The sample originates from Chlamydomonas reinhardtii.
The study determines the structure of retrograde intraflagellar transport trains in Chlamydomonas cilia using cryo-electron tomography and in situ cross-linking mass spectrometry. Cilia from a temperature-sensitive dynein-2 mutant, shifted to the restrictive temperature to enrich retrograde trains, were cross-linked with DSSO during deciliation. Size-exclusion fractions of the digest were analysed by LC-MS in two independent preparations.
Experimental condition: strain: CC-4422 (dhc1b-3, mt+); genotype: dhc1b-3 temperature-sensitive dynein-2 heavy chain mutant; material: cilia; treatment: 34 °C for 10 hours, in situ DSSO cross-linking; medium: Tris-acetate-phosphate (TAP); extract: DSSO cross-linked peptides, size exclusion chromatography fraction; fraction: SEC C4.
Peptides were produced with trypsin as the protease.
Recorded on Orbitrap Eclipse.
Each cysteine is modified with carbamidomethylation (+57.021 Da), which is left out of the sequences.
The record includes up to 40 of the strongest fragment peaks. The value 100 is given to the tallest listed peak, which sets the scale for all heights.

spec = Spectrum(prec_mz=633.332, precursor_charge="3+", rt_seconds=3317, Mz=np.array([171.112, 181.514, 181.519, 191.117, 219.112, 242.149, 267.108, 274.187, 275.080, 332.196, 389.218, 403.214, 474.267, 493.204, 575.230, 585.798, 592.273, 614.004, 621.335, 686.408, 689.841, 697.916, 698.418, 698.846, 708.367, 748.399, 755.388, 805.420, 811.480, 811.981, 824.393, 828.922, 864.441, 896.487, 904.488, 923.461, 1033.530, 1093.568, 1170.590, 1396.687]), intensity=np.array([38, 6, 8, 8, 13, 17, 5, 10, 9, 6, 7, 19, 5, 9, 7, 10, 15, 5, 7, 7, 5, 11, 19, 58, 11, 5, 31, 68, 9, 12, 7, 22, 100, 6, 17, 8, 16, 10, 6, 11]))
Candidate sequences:
#1 AVAFLPEHEVPSFAEVR (99%)
Mods: none | Order taken from the database: A1-V2, P6-E7, A14-E15, V16-R17
Peak labels: 171.112 b2; 191.117 AF-28 internal; 219.112 AF internal; 242.149 b3; 267.108 EH internal; 274.187 y2; 332.196 AFL internal; 389.218 b4; 403.214 y7(2+); 474.267 y4; 493.204 PEHE internal; 585.798 y10(2+); 592.273 PEHEV internal; 621.335 y5; 689.841 y12-18(2+); 698.846 y12(2+); 708.367 y6; 755.388 y13(2+); 805.420 y7; 828.922 y14(2+); 864.441 y15(2+); 904.488 y8; 1033.530 y9; 1093.568 b10; 1170.590 y10; 1396.687 y12